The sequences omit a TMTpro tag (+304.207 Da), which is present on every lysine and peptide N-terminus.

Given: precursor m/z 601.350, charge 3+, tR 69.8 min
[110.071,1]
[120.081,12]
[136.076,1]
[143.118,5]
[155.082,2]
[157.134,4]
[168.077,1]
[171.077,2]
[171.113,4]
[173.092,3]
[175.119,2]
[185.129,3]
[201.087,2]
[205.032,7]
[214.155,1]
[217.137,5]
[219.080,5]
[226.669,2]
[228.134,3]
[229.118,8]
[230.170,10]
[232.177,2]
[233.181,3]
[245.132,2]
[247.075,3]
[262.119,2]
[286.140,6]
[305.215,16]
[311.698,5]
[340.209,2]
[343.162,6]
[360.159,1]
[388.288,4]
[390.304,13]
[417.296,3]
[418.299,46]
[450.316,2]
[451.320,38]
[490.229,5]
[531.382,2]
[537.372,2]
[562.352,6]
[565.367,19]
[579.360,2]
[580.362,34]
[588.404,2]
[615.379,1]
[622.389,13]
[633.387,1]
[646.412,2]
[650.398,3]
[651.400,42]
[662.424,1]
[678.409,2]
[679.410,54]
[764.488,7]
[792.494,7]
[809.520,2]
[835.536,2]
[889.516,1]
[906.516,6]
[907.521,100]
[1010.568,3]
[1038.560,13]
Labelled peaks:
451.32  y1
580.36  y2
651.40  y3
764.49  y4
418.30  b1
565.37  b2
622.39  b3
679.41  b4
792.49  b5
907.52  b6
1038.56  b7
562.35  y2-H2O
633.39  y3-H2O
889.52  b6-H2O
390.30  a1
537.37  a2
1010.57  a7
143.12  int. GL-CO
157.13  int. LA-CO
171.11  int. GL
173.09  int. AE-CO
185.13  int. LA
201.09  int. AE
217.14  int. ML-CO
219.08  int. DM-CO
228.13  int. GGL
229.12  int. LD
245.13  int. ML
247.08  int. DM
262.12  int. FGG
286.14  int. GLD
343.16  int. GGLD
360.16  int. LDM
120.08  immonium F
305.22  whole tag
What it could be:
- IFGGLDMLAEK | 0.99
Matched intensity: 86%; Bonds covered: 10 of 10; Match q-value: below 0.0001; Source protein: Acidic leucine-rich nuclear phosphoprotein 32 family member B (ANP32B, Q92688); Protein positions: 76-86; Taxon: Homo sapiens; Measured neutral mass: 1801.028 Da

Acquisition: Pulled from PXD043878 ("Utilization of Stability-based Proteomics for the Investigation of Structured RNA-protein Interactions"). The sample under study is from Homo sapiens. The sample: strain: LNCaP; material: nuclear lysate. The proteins had been digested by trypsin. Setup: Orbitrap Exploris 480, HCD.